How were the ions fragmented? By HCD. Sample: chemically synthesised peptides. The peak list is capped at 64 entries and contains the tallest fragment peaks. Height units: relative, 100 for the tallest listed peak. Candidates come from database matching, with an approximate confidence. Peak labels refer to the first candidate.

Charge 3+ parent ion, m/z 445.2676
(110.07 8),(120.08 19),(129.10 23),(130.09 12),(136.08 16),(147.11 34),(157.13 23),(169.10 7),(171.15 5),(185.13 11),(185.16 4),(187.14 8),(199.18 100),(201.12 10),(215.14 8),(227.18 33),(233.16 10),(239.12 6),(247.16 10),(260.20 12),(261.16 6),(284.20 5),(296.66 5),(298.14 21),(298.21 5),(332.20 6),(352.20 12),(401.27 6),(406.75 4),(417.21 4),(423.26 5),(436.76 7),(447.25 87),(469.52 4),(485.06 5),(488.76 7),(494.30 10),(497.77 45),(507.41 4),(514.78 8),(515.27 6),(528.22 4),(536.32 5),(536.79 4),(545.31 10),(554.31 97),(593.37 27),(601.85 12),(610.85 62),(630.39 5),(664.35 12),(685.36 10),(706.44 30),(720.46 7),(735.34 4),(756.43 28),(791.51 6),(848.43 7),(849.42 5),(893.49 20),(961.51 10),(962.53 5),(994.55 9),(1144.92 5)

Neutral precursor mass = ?
By the relation M = (m/z − 1.00728) × 3, M is 1332.781 Da.

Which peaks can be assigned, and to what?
[(147.11, "y1"), (260.20, "y2"), (423.26, "y3"), (494.30, "y4"), (593.37, "y5"), (756.43, "y6"), (893.49, "y7"), (447.25, "y7^2"), (497.77, "y8^2"), (554.31, "y9^2"), (610.85, "y10^2"), (227.18, "b2"), (129.10, "y1-H2O"), (130.09, "y1-NH3"), (488.76, "y8-H2O^2"), (545.31, "y9-H2O^2"), (601.85, "y10-H2O^2"), (199.18, "a2"), (187.14, "int(LT-CO)"), (215.14, "int(LT)"), (239.12, "int(TH)"), (352.20, "int(LTH)"), (110.07, "immonium H"), (136.08, "immonium Y")]

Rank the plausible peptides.
* LLLTHYVAYLK: firm, 99%

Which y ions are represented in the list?
y1, y2, y3, y4, y5, y6, y7, y8, y9 and y10.